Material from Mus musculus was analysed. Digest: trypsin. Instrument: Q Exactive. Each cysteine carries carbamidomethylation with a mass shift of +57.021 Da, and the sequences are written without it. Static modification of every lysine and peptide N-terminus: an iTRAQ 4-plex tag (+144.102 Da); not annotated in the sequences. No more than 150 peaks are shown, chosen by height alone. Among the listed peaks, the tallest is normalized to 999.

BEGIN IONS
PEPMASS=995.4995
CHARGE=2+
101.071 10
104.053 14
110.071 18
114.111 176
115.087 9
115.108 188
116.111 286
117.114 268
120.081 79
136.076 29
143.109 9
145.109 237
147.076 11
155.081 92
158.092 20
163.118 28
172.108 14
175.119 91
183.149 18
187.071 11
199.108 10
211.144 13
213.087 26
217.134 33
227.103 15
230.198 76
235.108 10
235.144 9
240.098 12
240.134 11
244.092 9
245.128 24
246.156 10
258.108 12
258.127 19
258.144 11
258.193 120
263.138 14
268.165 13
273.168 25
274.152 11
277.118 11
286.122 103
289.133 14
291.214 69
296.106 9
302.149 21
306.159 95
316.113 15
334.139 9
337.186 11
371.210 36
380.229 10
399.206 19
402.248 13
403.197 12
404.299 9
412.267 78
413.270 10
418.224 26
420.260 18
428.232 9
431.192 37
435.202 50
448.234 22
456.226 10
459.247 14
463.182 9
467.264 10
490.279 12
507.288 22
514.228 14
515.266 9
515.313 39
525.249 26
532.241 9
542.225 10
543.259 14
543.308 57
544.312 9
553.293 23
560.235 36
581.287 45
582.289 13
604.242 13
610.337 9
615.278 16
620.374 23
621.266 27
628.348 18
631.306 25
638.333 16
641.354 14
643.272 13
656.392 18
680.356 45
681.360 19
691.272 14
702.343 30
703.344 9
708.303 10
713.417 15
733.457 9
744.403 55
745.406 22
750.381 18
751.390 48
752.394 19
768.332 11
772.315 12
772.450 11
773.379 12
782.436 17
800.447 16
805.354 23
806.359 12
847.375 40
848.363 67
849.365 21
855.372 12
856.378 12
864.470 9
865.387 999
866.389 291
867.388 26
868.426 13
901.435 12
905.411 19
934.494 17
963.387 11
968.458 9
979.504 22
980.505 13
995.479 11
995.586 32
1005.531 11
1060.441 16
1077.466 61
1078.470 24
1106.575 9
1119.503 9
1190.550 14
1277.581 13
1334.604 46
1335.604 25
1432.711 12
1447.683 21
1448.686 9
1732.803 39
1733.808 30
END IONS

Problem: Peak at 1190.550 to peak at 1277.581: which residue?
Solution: Taking the difference yields 87.031, in agreement with serine (S), residue mass 87.032.

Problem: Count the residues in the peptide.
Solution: Residue count: 17.

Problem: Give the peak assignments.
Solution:
y1 +R 175.12
y2 +M 306.16
y3 +E 435.20
y5 +GE 621.27
y6 +F 768.33
y7 +P 865.39
y9 +PD 1077.47
y10 +L 1190.55
y11 +S 1277.58
y12 +G 1334.60
y13 +I 1447.68
y16 +PGM 1732.80
b1 +L 258.19
b3 +PG 412.27
b4 +M 543.31
b5 +I 656.39
b6 +G 713.42
b7 +S 800.45
y1-NH3 158.09
y2-NH3 289.13
y5-NH3 604.24
y7-H2O 847.38
y7-NH3 848.36
y8-NH3 963.39
y9-NH3 1060.44
b7-H2O 782.44
a1 230.20
a4 515.31
a7 772.45
internal PG 155.08
internal LP-CO 183.15
internal GE 187.07
internal LP 211.14
internal PD 213.09
internal PF-CO 217.13
internal IGS-H2O 240.13
internal PF 245.13
internal IGS 258.14
internal PGM 286.12
internal PFG 302.15
internal GEE 316.11
internal FGE 334.14
internal PGMI 399.21
internal PFGE 431.19
internal PGMIG 456.23
internal FGEE 463.18
internal PDPFG 514.23
internal PGMIGS 543.26
internal PFGEE 560.24
internal PDPFGE 643.27
internal PFGEEM 691.27
immonium M 104.05
immonium F 120.08
tag ion 145.11
tag reporter 114.11
tag reporter 115.11
tag reporter 116.11
tag reporter 117.11
b3 M+1 413.27
b4 M+1 544.31
y7-NH3 M+1 849.37
y7 M+1 866.39
y7 M+2 867.39
y9 M+1 1078.47
y12 M+1 1335.60
y13 M+1 1448.69
y16 M+1 1733.81

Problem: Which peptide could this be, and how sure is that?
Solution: LPGMIGSLPDPFGEEMR
Posterior probability: 99%

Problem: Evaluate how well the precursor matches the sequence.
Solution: The calculated m/z equals 995.4984; accordingly, the error equals +1.2 ppm.

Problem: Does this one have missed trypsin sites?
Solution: Zero missed sites.

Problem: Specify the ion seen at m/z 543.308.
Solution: That's b4 at m/z 543.308, in other words the first 4 residues (LPGM), charge 1+.

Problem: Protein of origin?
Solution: Acid ceramidase (Asah1, Q9WV54), residues 100 to 116.